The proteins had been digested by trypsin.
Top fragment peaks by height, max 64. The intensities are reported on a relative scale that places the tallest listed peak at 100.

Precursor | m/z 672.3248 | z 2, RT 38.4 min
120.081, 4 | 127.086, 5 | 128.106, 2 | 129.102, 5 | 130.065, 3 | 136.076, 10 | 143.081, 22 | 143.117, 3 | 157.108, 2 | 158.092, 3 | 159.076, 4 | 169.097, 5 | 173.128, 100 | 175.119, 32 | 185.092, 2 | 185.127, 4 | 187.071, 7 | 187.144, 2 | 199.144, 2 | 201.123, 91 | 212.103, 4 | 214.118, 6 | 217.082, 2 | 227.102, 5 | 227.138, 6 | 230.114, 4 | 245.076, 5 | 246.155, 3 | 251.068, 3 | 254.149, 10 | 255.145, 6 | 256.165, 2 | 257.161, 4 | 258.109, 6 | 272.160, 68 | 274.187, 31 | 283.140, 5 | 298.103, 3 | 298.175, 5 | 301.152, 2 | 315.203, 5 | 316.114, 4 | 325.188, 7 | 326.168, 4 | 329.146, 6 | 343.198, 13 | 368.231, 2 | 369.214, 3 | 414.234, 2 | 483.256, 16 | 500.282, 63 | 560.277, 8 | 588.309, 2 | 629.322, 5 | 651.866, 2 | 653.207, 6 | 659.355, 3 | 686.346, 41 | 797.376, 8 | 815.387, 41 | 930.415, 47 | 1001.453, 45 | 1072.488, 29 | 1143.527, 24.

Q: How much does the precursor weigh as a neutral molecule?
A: With 1.00728 as the proton mass, (m/z − 1.00728) × 2 = 1342.635 Da.

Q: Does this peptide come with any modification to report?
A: Negative.

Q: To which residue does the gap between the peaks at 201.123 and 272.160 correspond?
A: The step is 71.037; alanine (A) has residue mass 71.037 and matches it.

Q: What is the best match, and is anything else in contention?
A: SLAAADEGEPEVR (prob. 99%)

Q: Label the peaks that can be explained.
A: 143.081 [int AA], 157.108 [y1-H2O+], 158.092 [y1-NH3+], 159.076 [int AD-CO], 173.128 [a2+], 175.119 [y1+], 185.127 [int LA], 187.071 [int AD], 201.123 [b2+], 214.118 [int AAA], 217.082 [int DE-CO], 227.102 [int EP], 245.076 [int DE], 254.149 [b3-H2O+], 256.165 [int LAA], 257.161 [y2-NH3+], 258.109 [int AAD], 272.160 [b3+], 274.187 [y2+], 298.103 [int ADE-H2O], 315.203 [a4+], 316.114 [int ADE], 325.188 [b4-H2O+], 329.146 [int AAAD], 343.198 [b4+], 414.234 [b5+], 483.256 [y4-NH3+], 500.282 [y4+], 629.322 [y5+], 686.346 [y6+], 797.376 [y7-H2O+], 815.387 [y7+], 930.415 [y8+], 1001.453 [y9+], 1072.488 [y10+], 1143.527 [y11+]